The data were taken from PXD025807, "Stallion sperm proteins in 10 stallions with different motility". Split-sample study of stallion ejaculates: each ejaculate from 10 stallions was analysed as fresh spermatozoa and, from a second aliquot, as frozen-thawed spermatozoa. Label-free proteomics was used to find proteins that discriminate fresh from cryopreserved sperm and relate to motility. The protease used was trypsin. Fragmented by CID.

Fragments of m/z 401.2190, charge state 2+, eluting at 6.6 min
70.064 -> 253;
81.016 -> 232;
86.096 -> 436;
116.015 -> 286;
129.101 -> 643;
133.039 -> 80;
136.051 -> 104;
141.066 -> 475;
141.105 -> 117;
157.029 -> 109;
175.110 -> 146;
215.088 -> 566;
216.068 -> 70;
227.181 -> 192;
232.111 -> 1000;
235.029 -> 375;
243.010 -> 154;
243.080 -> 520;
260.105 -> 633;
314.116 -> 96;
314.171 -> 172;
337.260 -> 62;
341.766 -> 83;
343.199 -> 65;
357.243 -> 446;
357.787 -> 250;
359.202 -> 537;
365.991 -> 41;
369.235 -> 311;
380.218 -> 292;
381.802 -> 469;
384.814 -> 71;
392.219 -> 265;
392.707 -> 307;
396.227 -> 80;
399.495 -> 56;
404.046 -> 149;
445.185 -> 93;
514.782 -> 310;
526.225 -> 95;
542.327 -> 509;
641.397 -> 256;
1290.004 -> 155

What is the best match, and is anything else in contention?
C(+57.02)VANPIK, 85%; another sequence or form, 15%

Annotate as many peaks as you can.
{"a2": 232.111, "y1-18": 129.101, "b2": 260.105, "y5": 542.327, "y3": 357.243, "imm L/I": 86.096, "precursor-17(2+)": 392.707, "y6": 641.397, "imm P": 70.064, "b4": 445.185}

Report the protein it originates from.
Isoaspartyl peptidase/L-asparaginase (ASRGL1, A0A3Q2GZX4), residues 97 to 103 (not unique: other genes encoding it, 1).